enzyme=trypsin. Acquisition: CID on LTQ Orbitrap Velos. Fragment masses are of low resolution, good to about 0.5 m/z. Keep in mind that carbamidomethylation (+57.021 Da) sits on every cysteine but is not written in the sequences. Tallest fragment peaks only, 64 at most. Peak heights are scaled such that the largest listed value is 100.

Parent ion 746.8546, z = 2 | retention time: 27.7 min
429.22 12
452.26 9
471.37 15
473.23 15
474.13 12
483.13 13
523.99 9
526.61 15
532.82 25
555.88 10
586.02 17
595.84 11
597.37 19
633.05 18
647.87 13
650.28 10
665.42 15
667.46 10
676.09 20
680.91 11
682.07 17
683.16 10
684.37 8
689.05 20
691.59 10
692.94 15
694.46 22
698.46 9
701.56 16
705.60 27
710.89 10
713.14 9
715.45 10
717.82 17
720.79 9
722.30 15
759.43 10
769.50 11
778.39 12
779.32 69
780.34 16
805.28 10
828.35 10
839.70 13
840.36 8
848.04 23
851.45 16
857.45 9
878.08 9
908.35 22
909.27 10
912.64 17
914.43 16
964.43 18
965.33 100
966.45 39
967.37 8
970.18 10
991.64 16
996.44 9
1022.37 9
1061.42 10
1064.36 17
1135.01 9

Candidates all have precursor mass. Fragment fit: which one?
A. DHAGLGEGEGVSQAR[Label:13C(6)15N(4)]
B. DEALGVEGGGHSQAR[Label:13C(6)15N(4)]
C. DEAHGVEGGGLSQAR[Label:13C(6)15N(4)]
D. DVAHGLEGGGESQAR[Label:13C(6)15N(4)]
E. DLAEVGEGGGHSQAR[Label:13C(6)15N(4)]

Choice E, DLAEVGEGGGHSQAR[Label:13C(6)15N(4)].

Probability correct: 99%
Assigned peaks: 965.33: y10; 779.32: y8; 966.45: y10 M+1; 532.82: y11++; 908.35: y9; 597.37: y12++; 1064.36: y11; 780.34: y8 M+1; 471.37: y4; 722.30: y7; 665.42: y6; 429.22: b4; 909.27: y9 M+1; 828.35: b9; 1022.37: b11